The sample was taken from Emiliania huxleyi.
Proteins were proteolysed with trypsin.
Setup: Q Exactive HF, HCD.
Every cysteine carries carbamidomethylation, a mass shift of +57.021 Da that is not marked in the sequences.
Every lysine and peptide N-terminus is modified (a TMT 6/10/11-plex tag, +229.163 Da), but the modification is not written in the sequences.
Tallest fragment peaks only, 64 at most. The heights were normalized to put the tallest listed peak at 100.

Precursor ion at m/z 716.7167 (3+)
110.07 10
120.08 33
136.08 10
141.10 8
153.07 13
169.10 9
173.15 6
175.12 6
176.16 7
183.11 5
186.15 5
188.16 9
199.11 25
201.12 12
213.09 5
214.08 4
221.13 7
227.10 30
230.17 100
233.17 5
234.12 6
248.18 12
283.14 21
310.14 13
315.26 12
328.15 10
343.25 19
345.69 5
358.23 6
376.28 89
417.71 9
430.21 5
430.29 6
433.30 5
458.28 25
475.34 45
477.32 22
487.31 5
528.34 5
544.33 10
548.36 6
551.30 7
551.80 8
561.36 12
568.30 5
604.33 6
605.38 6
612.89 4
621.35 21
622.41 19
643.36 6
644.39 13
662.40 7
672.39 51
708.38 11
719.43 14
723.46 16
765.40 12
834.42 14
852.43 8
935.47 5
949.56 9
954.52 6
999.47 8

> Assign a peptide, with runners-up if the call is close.
IDYSGSM[Oxidation]VTPETFVK
Confidence: 99%

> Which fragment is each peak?
230.17 tag ion | 376.28 y1 | 475.34 y2 | 120.08 imm F | 458.28 b2 | 621.35 b3 | 343.25 b1 | 622.41 y3 | 723.46 y4 | 834.42 b6-H2O | 310.14 internal TPE-H2O | 315.26 a1 | 765.40 b5 | 708.38 b4 | 136.08 imm Y | 328.15 internal TPE | 949.56 y6 | 852.43 b6 | 999.47 b7 | 605.38 y3-NH3 | 430.29 a2 | 935.47 b7-CH4SO
Likely also present: LSGGQPANFLDVGGGATK [z=3] - 477.32 y2 | 487.31 b3 | 544.33 b4 | 548.36 y3 | 662.40 y5 | 672.39 b5 | 719.43 y6 | 954.52 b8